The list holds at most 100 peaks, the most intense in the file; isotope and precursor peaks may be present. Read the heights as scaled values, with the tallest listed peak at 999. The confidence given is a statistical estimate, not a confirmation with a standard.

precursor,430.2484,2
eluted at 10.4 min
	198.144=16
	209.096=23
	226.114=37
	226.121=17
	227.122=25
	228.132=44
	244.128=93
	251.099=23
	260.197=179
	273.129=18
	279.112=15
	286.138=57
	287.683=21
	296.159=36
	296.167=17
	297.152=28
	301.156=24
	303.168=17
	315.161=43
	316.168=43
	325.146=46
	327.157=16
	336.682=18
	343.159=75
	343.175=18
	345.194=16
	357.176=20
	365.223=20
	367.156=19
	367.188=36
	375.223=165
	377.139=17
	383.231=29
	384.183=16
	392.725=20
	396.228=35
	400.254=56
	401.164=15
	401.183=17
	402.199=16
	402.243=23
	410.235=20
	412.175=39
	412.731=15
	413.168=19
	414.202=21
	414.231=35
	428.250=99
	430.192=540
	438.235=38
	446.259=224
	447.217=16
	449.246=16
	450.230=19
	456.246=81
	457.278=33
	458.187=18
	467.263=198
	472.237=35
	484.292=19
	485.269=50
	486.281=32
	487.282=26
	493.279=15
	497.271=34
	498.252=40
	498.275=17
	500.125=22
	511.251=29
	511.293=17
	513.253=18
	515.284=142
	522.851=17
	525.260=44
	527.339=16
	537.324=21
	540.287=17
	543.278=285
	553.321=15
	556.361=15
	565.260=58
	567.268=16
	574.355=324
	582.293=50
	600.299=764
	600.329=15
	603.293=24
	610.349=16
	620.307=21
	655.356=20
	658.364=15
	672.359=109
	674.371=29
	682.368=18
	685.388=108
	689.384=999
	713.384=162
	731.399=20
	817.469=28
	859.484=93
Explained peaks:
- 260.197: y2 +IK
- 375.223: y3 +D
- 446.259: y4 +A
- 574.355: y5 +K
- 287.683: y5(2+)
- 689.384: y6 +D
- 345.194: y6(2+)
- 286.138: b3 +GID
- 414.231: b4 +K
- 485.269: b5 +A
- 600.299: b6 +D
- 713.384: b7 +I
- 428.250: y4-H2O
- 672.359: y6-NH3
- 336.682: y6-NH3(2+)
- 392.725: y7-H2O(2+)
- 396.228: b4-H2O
- 467.263: b5-H2O
- 582.293: b6-H2O
- 457.278: a5
- 685.388: a7
- 859.484: parent
- 244.128: internal-DK
- 430.192: internal-DKAD
Shortlist:
1. GIDKADIK (confident)
Modifications: none | Chemical formula: C37H66N10O13 | Monoisotopic mass: 858.4811 Da | Backbone bonds with an ion: 6 of 7 | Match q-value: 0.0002 | Protein match: Elongation factor Tu (tuf, A5FIJ9) | Location: 282-289 | Taxon: Flavobacterium johnsoniae | Order taken from the database: G1-I2

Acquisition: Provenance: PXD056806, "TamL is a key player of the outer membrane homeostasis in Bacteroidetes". Material from Flavobacterium johnsoniae was analysed. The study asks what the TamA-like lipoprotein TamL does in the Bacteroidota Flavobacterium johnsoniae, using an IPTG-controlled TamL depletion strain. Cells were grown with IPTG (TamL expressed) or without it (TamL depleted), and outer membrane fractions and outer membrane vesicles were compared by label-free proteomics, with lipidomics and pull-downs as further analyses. Recorded for this sample: medium: CYE medium. Proteins were digested with trypsin. Instrument for these spectra: timsTOF Pro.